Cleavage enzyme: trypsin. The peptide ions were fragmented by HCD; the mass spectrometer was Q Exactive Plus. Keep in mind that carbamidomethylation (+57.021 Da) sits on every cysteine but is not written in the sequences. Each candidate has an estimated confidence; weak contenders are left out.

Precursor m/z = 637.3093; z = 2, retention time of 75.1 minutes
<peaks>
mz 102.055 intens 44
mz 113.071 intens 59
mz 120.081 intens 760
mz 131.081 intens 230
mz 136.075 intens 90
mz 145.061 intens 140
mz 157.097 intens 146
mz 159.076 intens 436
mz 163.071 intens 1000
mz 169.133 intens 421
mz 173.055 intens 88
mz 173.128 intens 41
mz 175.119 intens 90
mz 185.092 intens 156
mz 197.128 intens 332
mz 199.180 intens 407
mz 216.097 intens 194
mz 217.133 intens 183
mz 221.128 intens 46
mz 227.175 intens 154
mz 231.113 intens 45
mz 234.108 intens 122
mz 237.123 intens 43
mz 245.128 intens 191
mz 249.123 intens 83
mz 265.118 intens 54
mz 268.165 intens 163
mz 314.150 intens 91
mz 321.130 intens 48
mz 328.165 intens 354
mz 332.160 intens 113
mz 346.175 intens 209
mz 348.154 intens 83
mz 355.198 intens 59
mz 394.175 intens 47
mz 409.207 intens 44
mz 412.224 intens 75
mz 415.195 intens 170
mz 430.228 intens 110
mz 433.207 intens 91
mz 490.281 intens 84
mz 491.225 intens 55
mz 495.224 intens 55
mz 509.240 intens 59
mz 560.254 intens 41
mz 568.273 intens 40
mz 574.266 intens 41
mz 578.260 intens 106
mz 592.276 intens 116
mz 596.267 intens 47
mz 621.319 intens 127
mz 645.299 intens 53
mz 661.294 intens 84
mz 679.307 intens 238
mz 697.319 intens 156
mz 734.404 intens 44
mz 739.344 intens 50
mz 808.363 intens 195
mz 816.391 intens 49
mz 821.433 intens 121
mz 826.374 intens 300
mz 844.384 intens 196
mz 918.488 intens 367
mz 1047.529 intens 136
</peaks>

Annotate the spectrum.
163.07 -> y2 +SG, 234.11 -> y3 +A, 430.23 -> y5 +PV, 185.09 -> b2 +SP, 332.16 -> b3 +F, 433.21 -> b4 +T, 596.27 -> b5 +Y, 697.32 -> b6 +T, 844.38 -> b7 +F, 145.06 -> y2-18, 216.10 -> y3-18, 314.15 -> b3-18, 415.20 -> b4-18, 578.26 -> b5-18, 679.31 -> b6-18, 826.37 -> b7-18, 157.10 -> a2, 568.27 -> a5, 816.39 -> a7, 131.08 -> internal AS-28, 159.08 -> internal AS, 169.13 -> internal PV-28, 197.13 -> internal PV, 217.13 -> internal PF-28, 221.13 -> internal FT-28, 231.11 -> internal FT-18, 237.12 -> internal TY-28, 245.13 -> internal PF, 249.12 -> internal FT, 265.12 -> internal TY, 268.17 -> internal PVA, 328.17 -> internal PFT-18, 346.18 -> internal PFT, 355.20 -> internal PVAS, 509.24 -> internal PFTY, 120.08 -> Imm-F, 136.08 -> Imm-Y

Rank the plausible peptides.
SPFTYTFPVASG [99%]

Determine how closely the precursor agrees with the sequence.
By calculation the m/z is 637.3086, which means an error of +1.1 ppm.

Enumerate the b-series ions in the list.
b2, b3, b4, b5, b6 and b7.

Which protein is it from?
Receptor-like protein kinase FERONIA (FER, Q9SCZ4), residues 96 to 107 (other genes whose proteins hold it: 4).

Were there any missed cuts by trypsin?
It has none.